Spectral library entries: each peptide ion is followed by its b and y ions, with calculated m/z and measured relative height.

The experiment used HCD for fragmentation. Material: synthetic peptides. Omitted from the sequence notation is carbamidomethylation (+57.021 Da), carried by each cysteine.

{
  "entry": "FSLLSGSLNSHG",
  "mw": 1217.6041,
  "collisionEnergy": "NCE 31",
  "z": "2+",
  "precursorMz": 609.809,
  "mass": [213.098, 235.108, 300.130, 348.192, 414.173, 436.217, 461.276, 492.759, 527.257, 548.308, 614.289, 671.311, 758.343, 871.427, 984.511, 1071.543],
  "h": [14, 24, 6, 20, 10, 2, 3, 1, 7, 2, 9, 36, 100, 40, 11, 6],
  "ann": ["y2", "b2", "y3", "b3", "y4", "y9++", "b4", "y10++", "y5", "b5", "y6", "y7", "y8", "y9", "y10", "y11"]
}

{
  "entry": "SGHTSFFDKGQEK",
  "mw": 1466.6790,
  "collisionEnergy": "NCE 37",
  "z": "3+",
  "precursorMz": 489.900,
  "mass": [145.061, 147.113, 276.155, 282.120, 295.169, 352.682, 383.167, 404.214, 426.217, 461.235, 470.199, 499.751, 532.743, 543.267, 589.330, 593.791, 617.268, 662.320, 704.357, 764.336, 851.426, 879.363, 998.494, 1085.526],
  "h": [7, 26, 19, 39, 9, 5, 21, 5, 15, 100, 16, 11, 2, 8, 40, 11, 18, 2, 50, 4, 23, 7, 7, 5],
  "ann": ["b2", "y1", "y2", "b3", "y5++", "y6++", "b4", "y3", "y7++", "y4", "b5", "y8++", "b10++", "y9++", "y5", "y10++", "b6", "y11++", "y6", "b7", "y7", "b8", "y8", "y9"]
}

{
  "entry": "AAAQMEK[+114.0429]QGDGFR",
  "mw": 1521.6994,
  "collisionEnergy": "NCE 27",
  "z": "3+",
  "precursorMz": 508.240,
  "mass": [143.081, 175.119, 214.119, 322.187, 340.162, 342.177, 379.209, 422.703, 461.230, 473.218, 494.236, 525.752, 551.257, 591.272, 602.260, 655.301, 679.316, 690.820, 726.338, 844.398, 921.454, 1050.496, 1181.537],
  "h": [63, 8, 15, 3, 4, 10, 40, 3, 32, 6, 18, 15, 100, 72, 5, 16, 51, 68, 14, 3, 15, 12, 14],
  "ann": ["b2", "y1", "b3", "y2", "y6++", "b4", "y3", "b7++", "y7++", "b5", "y4", "y8++", "y5", "y9++", "b6", "y10++", "y6", "y11++", "y12++", "b7", "y7", "y8", "y9"]
}

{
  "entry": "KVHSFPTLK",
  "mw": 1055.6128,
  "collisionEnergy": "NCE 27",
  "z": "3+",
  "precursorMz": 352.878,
  "mass": [147.113, 183.118, 226.634, 229.652, 260.197, 300.169, 361.245, 365.230, 399.219, 415.232, 452.262, 455.761, 458.297, 464.766, 599.330, 605.366, 692.398, 797.430],
  "h": [31, 3, 2, 44, 26, 7, 25, 9, 3, 8, 10, 5, 100, 4, 5, 8, 10, 4],
  "ann": ["y1", "b3++", "b4++", "y4++", "y2", "b5++", "y3", "b3", "b7++", "y7++", "b4", "b8++", "y4", "y8++", "b5", "y5", "y6", "b7"]
}

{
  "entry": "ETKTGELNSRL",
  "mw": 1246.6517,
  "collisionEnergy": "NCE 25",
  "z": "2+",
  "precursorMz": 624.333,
  "mass": [359.193, 460.240, 489.278, 509.288, 558.786, 559.812, 602.362, 731.405, 788.426, 889.474, 1017.569],
  "h": [15, 15, 15, 77, 31, 77, 23, 8, 69, 100, 8],
  "ann": ["b3", "b4", "y4", "y9++", "b10++", "y10++", "y5", "y6", "y7", "y8", "y9"]
}

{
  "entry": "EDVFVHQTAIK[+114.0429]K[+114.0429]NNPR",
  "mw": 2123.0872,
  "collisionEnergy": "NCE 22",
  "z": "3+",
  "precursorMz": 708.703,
  "mass": [245.077, 272.172, 344.145, 371.701, 386.215, 491.214, 492.770, 500.258, 549.312, 635.355, 742.395, 767.914, 812.926, 817.448, 890.982, 926.969, 940.516, 984.533, 998.030, 1027.484, 1140.568],
  "h": [24, 20, 25, 9, 9, 12, 45, 25, 23, 10, 36, 73, 25, 61, 100, 25, 12, 16, 10, 17, 25],
  "ann": ["b2", "y2", "b3", "y5++", "y3", "b4", "y6++", "y4", "y7++", "y9++", "y5", "y11++", "b12++", "y12++", "y13++", "b14++", "y14++", "y6", "y15++", "b9", "b10"]
}

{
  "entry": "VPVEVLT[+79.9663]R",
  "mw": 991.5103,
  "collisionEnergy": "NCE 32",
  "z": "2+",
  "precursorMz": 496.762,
  "mass": [175.119, 197.128, 296.197, 425.239, 447.228, 524.308, 568.285, 697.328, 893.449],
  "h": [11, 100, 9, 19, 24, 3, 9, 10, 9],
  "ann": ["y1", "b2", "b3", "b4", "y7++", "b5", "y4", "y5", "y7"]
}

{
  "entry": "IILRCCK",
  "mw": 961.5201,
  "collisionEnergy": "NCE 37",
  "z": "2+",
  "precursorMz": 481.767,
  "mass": [147.113, 227.175, 307.143, 368.683, 425.225, 467.174, 496.361, 623.275, 656.391, 736.359, 816.422, 849.443],
  "h": [7, 13, 5, 9, 29, 9, 4, 15, 2, 100, 2, 48],
  "ann": ["y1", "b2", "y2", "y5++", "y6++", "y3", "b4", "y4", "b5", "y5", "b6", "y6"]
}

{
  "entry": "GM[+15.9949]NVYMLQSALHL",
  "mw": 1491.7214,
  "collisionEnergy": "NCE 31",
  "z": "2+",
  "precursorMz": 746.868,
  "mass": [132.102, 205.064, 269.161, 319.107, 382.245, 418.175, 453.282, 540.314, 581.239, 668.373, 712.279, 781.457, 912.497, 1075.560, 1174.629, 1288.672],
  "h": [6, 66, 64, 95, 18, 40, 12, 34, 7, 22, 5, 40, 50, 100, 8, 16],
  "ann": ["y1", "b2", "y2", "b3", "y3", "b4", "y4", "y5", "b5", "y6", "b6", "y7", "y8", "y9", "y10", "y11"]
}